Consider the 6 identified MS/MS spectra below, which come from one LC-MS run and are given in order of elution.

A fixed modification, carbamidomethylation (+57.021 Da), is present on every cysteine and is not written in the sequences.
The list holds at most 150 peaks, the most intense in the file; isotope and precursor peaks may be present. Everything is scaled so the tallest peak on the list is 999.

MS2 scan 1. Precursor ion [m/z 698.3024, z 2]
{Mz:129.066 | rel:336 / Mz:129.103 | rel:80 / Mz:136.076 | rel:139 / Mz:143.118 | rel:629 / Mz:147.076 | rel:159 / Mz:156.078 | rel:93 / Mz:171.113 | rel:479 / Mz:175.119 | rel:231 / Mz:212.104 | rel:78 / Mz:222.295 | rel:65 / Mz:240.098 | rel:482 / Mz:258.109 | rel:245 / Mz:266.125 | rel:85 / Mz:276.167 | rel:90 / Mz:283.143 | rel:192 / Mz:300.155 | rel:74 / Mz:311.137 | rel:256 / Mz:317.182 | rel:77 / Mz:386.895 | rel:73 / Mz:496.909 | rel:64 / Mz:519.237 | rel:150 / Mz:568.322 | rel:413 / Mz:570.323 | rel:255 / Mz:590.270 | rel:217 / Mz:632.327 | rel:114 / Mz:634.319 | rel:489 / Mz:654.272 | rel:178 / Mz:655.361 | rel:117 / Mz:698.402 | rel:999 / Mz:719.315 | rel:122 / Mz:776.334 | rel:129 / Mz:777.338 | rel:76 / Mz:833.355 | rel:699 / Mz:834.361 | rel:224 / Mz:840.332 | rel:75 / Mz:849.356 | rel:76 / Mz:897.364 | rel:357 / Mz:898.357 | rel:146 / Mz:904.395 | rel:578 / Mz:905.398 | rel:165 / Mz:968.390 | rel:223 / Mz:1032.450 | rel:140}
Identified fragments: 143.12 a2, 171.11 b2, 175.12 y1, 240.10 internal GEA-H2O, 258.11 internal GEA, 276.17 y2, 300.16 b3, 519.24 y4-CH4SO, 590.27 y5-CH4SO, 654.27 y5, 719.32 y6-CH4SO, 776.33 y7-CH4SO, 777.34 y7-CH4SO iso1, 833.36 y8-CH4SO, 834.36 y8-CH4SO iso1, 840.33 y7, 897.36 y8, 904.40 y9-CH4SO, 905.40 y9-CH4SO iso1, 968.39 y9, 1032.45 y10-CH4SO
Sequences that fit: {"AVEQAGGEACM(ox)TR": "99%"}
Species: Proteus mirabilis

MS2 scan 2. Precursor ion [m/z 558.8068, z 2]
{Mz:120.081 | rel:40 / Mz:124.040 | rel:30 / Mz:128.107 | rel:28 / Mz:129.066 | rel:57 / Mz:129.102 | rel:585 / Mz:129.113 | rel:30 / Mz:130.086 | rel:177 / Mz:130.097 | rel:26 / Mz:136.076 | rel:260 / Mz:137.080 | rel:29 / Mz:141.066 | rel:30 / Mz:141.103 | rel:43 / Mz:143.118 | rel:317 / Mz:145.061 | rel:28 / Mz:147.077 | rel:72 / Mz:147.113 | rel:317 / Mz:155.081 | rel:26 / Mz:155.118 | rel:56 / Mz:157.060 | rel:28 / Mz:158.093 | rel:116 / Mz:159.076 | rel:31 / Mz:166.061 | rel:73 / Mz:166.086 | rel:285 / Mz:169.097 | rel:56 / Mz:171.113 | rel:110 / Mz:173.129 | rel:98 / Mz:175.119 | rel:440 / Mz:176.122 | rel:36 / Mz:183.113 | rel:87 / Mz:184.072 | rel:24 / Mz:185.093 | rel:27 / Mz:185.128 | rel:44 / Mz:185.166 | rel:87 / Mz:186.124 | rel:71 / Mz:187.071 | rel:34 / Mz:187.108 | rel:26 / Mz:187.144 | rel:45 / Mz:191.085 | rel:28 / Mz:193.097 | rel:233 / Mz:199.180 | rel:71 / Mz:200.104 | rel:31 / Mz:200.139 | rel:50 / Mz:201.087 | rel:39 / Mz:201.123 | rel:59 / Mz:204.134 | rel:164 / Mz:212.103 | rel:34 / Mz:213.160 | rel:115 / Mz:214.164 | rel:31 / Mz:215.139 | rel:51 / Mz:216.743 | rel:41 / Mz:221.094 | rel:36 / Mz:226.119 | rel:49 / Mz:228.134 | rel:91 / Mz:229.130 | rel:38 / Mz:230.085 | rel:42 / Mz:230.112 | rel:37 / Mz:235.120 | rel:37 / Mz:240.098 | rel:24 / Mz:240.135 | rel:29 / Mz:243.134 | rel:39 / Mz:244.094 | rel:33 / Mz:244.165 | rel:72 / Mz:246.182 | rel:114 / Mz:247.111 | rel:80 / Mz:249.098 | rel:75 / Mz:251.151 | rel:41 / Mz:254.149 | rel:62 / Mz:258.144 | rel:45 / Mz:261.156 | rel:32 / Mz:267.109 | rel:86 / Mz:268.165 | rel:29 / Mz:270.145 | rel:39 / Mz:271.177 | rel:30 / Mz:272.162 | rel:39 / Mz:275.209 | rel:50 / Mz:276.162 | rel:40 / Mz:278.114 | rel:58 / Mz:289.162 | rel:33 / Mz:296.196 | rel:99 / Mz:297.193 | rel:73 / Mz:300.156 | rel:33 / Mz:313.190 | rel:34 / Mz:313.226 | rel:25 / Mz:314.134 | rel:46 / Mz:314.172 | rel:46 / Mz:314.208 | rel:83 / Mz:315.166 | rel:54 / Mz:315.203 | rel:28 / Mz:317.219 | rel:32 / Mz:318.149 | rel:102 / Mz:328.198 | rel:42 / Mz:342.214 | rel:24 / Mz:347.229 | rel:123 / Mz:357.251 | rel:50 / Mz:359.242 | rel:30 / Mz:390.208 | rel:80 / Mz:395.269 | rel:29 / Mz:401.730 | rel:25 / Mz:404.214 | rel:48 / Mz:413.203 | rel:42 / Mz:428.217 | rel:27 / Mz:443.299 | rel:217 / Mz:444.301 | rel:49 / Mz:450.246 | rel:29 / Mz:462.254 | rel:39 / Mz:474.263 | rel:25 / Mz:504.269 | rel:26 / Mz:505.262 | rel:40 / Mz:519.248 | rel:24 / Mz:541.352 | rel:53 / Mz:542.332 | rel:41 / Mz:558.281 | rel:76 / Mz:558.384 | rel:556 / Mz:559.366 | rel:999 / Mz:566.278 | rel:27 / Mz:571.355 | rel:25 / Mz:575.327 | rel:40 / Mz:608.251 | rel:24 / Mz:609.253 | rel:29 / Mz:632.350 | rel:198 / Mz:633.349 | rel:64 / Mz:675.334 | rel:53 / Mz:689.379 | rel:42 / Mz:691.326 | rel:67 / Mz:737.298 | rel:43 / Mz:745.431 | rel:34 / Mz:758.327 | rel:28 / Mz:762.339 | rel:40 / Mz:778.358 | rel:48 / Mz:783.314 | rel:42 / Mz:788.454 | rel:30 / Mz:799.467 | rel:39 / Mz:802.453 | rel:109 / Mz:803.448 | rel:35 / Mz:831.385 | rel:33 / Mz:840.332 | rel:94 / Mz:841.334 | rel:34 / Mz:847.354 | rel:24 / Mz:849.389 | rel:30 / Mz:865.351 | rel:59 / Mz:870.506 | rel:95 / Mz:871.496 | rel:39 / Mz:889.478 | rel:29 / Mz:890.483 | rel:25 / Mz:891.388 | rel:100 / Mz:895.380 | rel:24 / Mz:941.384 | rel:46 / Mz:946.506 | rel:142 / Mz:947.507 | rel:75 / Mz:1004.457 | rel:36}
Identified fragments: 129.10 y1-H2O, 130.09 y1-NH3, 147.11 y1, 183.11 b2-CH4SO, 247.11 b2, 254.15 b3-CH4SO, 275.21 y2, 318.15 b3, 443.30 y4, 444.30 y4 iso1, 799.47 y7, 870.51 y8
Sequences that fit: {"VM(ox)ALQDPAKK": "90%"}
Species: Proteus mirabilis

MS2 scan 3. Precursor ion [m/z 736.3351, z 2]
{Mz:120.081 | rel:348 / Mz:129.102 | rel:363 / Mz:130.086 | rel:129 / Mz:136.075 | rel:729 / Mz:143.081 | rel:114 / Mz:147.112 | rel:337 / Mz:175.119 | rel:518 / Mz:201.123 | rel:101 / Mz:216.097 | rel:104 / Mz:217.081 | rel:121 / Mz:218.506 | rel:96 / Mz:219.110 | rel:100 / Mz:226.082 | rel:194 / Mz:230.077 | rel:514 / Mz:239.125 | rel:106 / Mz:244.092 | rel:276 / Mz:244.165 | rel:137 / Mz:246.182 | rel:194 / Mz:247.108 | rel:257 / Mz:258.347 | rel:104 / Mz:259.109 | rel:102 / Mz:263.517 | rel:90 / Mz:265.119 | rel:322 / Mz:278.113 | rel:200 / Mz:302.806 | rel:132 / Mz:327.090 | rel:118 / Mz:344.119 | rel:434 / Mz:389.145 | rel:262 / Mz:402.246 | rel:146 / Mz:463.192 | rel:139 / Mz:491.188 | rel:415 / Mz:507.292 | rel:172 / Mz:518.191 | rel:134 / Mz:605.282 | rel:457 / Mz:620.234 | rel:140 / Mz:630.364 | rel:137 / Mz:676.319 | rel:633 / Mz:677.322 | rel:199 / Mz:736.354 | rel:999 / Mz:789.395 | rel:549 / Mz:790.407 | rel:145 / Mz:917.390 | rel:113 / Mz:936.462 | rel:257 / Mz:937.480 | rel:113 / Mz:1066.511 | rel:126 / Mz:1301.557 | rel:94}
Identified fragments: 120.08 Imm-F, 136.08 Imm-Y, 175.12 y1, 216.10 internal NE-CO, 226.08 internal NE-H2O, 244.09 internal NE, 265.12 a2, 278.11 internal YN, 389.15 b3-H2O, 518.19 b4-H2O, 605.28 y5, 676.32 y6, 677.32 y6 iso1, 789.40 y7
Sequences that fit: {"EYNEFLAGQMNR": "85%"}
Species: Proteus mirabilis

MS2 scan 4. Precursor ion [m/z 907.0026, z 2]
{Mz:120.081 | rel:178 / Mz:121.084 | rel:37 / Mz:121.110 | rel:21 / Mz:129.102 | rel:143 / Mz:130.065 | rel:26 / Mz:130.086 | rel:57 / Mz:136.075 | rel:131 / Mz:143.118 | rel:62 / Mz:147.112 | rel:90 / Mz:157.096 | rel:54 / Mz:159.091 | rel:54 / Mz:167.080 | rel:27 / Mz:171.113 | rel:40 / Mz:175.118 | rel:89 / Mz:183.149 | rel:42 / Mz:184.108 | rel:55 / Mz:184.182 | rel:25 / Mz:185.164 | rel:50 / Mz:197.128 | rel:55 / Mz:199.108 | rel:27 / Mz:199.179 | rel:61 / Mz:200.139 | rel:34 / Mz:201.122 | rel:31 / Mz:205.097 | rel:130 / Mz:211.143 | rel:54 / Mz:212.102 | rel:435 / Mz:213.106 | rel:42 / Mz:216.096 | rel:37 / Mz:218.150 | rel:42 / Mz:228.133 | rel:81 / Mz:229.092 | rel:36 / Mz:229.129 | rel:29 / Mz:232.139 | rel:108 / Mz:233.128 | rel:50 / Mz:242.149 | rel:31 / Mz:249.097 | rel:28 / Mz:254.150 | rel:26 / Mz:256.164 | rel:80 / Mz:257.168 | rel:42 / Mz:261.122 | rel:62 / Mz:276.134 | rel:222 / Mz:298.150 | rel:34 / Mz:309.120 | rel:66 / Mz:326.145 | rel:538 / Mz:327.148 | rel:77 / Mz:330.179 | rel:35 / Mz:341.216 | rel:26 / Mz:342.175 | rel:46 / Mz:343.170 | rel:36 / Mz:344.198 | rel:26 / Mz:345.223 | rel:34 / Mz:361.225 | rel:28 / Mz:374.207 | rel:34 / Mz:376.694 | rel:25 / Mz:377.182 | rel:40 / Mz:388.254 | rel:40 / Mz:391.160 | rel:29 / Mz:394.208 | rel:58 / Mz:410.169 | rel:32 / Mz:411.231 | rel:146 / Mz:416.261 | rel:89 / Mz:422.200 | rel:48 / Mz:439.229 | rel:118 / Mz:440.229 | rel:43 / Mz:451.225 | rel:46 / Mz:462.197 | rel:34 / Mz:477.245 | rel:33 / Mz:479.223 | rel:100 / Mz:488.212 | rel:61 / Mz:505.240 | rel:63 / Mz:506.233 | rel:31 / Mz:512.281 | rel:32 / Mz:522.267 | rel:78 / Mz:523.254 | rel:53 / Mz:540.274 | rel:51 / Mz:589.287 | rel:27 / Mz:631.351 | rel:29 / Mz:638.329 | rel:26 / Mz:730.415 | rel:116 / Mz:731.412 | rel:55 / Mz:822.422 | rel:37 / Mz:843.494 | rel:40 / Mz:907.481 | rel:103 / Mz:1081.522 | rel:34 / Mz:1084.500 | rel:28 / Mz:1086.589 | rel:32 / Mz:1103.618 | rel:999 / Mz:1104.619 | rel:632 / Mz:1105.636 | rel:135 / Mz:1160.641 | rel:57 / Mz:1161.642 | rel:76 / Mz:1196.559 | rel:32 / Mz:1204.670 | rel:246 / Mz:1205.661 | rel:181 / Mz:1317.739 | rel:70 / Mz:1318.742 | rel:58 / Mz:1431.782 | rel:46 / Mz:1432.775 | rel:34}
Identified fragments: 136.08 Imm-Y, 143.12 a2, 171.11 b2, 175.12 y1, 232.14 y2, 242.15 internal AIG, 326.15 internal PNN, 327.15 internal PNN iso1, 341.22 internal VAIG, 342.18 internal NNL, 345.22 y3, 374.21 internal PYI, 416.26 y4, 439.23 internal IPNN, 440.23 internal IPNN iso1, 479.22 b5-NH3, 540.27 internal PNNLT, 730.42 y7, 731.41 y7 iso1, 843.49 y8, 1086.59 y10-NH3, 1103.62 y10, 1104.62 y10 iso1, 1204.67 y11, 1317.74 y12, 1318.74 y12 iso1, 1431.78 y13, 1432.78 y13 iso1
Sequences that fit: {"GIPNNLTPYISQVAIGR": "99%"}
Species: Proteus mirabilis

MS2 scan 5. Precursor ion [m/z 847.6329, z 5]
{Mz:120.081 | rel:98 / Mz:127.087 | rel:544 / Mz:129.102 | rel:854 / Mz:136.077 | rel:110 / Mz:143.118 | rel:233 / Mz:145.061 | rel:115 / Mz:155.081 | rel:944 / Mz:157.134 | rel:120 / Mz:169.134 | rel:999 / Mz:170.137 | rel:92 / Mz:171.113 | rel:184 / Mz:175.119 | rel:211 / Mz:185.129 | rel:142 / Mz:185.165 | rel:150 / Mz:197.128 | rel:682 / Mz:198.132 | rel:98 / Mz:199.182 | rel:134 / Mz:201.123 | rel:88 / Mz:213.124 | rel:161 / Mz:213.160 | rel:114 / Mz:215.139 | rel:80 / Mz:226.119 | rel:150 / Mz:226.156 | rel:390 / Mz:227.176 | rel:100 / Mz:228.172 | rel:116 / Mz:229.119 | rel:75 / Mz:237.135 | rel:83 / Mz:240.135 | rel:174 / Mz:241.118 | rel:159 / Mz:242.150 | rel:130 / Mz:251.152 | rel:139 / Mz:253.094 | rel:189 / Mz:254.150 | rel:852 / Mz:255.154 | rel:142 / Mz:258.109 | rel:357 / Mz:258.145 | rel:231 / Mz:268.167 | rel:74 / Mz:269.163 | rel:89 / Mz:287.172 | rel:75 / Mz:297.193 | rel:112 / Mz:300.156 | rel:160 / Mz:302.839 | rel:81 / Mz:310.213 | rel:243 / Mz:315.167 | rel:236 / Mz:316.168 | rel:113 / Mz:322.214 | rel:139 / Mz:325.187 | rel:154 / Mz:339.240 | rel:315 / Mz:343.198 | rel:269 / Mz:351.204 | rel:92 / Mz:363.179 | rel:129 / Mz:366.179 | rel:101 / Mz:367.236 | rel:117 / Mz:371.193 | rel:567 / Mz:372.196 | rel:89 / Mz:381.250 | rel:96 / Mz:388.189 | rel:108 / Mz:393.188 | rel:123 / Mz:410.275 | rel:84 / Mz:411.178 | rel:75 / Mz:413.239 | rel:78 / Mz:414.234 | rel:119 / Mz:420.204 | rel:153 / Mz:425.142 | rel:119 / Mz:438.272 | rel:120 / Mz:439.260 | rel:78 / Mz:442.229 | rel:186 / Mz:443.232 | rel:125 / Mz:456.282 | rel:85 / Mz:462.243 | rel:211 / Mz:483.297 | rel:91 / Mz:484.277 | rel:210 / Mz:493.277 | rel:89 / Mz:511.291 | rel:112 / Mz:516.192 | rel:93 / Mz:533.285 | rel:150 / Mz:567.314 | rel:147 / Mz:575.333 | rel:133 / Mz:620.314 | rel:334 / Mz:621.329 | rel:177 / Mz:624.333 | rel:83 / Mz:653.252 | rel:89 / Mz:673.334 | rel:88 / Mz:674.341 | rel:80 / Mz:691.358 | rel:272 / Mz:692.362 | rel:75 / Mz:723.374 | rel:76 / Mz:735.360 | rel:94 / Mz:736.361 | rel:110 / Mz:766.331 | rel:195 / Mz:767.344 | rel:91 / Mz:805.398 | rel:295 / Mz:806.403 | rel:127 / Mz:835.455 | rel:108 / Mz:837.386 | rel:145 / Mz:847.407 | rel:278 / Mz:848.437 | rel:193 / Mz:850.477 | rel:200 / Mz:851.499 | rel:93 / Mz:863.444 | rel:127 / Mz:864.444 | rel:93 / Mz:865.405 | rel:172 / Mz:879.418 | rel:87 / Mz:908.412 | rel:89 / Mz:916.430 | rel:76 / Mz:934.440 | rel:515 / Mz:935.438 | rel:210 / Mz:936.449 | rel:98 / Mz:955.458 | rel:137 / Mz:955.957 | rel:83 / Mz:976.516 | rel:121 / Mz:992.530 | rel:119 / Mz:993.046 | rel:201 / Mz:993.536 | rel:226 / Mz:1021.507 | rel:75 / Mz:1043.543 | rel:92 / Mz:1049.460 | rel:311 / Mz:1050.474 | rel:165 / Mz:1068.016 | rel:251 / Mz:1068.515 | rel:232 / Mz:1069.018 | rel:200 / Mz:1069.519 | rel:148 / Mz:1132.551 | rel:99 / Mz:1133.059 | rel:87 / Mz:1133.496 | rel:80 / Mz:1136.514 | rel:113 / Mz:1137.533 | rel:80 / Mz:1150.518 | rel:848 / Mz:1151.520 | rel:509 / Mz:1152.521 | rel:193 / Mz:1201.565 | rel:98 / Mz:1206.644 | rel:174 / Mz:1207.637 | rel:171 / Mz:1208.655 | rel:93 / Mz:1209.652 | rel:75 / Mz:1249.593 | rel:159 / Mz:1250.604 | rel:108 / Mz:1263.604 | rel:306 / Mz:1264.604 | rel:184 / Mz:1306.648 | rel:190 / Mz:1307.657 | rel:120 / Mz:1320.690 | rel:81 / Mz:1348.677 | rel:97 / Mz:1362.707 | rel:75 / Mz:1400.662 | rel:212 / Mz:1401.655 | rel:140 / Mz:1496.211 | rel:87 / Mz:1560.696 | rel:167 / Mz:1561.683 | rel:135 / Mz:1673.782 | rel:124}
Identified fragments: 145.06 b2, 175.12 y1, 240.14 b3-H2O, 254.15 internal GPV, 255.15 internal GPV iso1, 258.11 internal AAD, 258.15 b3, 268.17 internal IGP, 287.17 a4, 300.16 internal ADI, 310.21 internal PVI, 315.17 b4, 316.17 b4 iso1, 325.19 internal GIGP, 363.18 internal PQH, 366.18 internal IHD, 367.24 internal IGPV, 371.19 internal IAAD, 372.20 internal IAAD iso1, 381.25 internal PVIA, 413.24 internal ADII, 420.20 y3, 425.14 internal HDGD, 483.30 a6, 493.28 b6-H2O, 511.29 b6, 533.29 y4, 567.31 internal PVIAAD, 575.33 internal PQHVI, 620.31 y5, 691.36 y6, 692.36 y6 iso1, 735.36 internal PQHVIC, 805.40 y7, 806.40 y7 iso1, 837.39 y14++, 916.43 y8-H2O, 934.44 y8, 935.44 y8 iso1, 936.45 y8 iso2, 955.46 y16++, 955.96 y16++ iso1, 1049.46 y9, 1068.02 y18++, 1068.52 y18++ iso1, 1069.02 y18++ iso2, 1069.52 y18++ iso3, 1133.50 y10-NH3, 1150.52 y10, 1151.52 y10 iso1, 1152.52 y10 iso2, 1263.60 y11, 1264.60 y11 iso1, 1400.66 y12, 1401.66 y12 iso1, 1560.70 y13, 1673.78 y14
Sequences that fit: {"SGIGPVIAADIIHDGDVEIVKPQHVICHLTDENASINMR": "99%"}
Species: Proteus mirabilis

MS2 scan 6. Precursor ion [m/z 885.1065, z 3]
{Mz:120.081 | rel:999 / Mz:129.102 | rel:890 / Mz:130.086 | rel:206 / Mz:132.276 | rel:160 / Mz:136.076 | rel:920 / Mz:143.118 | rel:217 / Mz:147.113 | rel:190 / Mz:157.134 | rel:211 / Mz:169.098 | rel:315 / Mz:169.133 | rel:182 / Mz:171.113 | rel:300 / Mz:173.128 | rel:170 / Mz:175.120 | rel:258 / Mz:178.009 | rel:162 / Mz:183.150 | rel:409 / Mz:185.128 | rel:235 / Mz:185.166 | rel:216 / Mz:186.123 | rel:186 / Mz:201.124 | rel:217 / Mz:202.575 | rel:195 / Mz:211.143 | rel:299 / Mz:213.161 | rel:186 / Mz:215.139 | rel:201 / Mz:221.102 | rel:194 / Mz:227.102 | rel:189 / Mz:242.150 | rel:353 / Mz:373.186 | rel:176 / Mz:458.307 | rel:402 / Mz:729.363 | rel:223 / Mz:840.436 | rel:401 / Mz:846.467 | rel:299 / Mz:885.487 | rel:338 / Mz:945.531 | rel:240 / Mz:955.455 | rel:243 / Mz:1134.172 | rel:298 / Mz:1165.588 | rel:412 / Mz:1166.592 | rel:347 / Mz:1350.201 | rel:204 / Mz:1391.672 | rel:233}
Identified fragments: 120.08 Imm-F, 136.08 Imm-Y, 175.12 y1, 729.36 b6, 840.44 y7, 955.46 y8, 1165.59 y10, 1166.59 y10 iso1, 1391.67 y12
Sequences that fit: {"QWPIFGIEYQPEPIDFSQVFGR": "90%"}
Species: Proteus mirabilis

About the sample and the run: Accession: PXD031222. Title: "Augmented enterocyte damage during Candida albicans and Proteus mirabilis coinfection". Species listed for the study: Candida albicans and Proteus mirabilis HI4320. Recorded for this sample: strain: HI4320; medium: KBM cell culture medium; treatment: none (unconditioned medium); time: 5 h. Enzyme used for proteolysis: trypsin. MS instrument: Q Exactive HF.